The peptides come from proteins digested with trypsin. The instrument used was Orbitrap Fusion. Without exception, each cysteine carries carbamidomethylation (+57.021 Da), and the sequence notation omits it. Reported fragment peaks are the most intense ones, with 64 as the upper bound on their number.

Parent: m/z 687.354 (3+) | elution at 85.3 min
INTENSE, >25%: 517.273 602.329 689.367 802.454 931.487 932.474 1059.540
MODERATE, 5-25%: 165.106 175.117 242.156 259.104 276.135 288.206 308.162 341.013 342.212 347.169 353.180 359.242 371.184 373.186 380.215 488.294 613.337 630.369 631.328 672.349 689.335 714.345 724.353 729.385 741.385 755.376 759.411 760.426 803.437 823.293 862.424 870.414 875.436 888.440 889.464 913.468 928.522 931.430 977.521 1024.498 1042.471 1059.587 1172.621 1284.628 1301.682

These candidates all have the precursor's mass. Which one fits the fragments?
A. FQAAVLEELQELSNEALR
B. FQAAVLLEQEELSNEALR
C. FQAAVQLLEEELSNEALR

Pick A, FQAAVLEELQELSNEALR. How many b and y ions match? 16 for A, 11 for B and 10 for C.

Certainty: 0.99
Interpreted peaks: y1 = 175.117, b2-NH3 = 259.104, b2 = 276.135, y2 = 288.206, y3-NH3 = 342.212, b3 = 347.169, y3 = 359.242, b5 = 517.273, y5 = 602.329, b6-NH3 = 613.337, b6 = 630.369, y6 = 689.367, b7-H2O = 741.385, b7 = 759.411, y7 = 802.454, b8 = 888.440, y8-H2O = 913.468, y8 = 931.487, y9 = 1059.540, y10 = 1172.621, y11-NH3 = 1284.628, y11 = 1301.682